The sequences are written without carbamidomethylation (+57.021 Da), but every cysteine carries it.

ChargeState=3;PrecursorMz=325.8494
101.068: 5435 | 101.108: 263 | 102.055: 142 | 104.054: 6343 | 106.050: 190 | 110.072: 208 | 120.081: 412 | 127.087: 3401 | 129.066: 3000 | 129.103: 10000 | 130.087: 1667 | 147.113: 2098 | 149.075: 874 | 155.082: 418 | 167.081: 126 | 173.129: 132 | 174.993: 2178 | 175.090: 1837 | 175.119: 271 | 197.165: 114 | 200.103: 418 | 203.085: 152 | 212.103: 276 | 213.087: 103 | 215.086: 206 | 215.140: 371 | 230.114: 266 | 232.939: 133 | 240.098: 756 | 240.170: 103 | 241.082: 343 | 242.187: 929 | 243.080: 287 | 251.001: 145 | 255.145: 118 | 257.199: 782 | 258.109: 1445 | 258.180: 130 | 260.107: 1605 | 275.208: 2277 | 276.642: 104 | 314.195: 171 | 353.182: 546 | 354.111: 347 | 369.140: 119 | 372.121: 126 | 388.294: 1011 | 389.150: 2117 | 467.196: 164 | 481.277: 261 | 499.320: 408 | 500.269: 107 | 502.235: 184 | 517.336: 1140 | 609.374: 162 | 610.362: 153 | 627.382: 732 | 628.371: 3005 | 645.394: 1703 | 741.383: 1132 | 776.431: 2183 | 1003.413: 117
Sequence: AGAMQEIKK (near certain)
PTMs: none; Intensity explained: 63%; Source protein: glycerophosphodiester phosphodiesterase (glpQ, A0AAE6IW36); Protein positions: 259-267
Identified fragments:
147.113,y1 +K
275.208,y2 +K
388.294,y3 +I
517.336,y4 +E
645.394,y5 +Q
776.431,y6 +M
129.066,b2 +AG
200.103,b3 +A
129.103,y1-H2O
130.087,y1-NH3
257.199,y2-H2O
258.180,y2-NH3
499.320,y4-H2O
627.382,y5-H2O
628.371,y5-NH3
314.195,y5-H2O²⁺
260.107,GAM internal
389.150,MQE internal
502.235,MQEI internal
101.108,imm. K
102.055,imm. E
104.054,imm. M

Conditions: The sample: material: cell pellet. Digestion enzyme: trypsin. MS used: Q Exactive.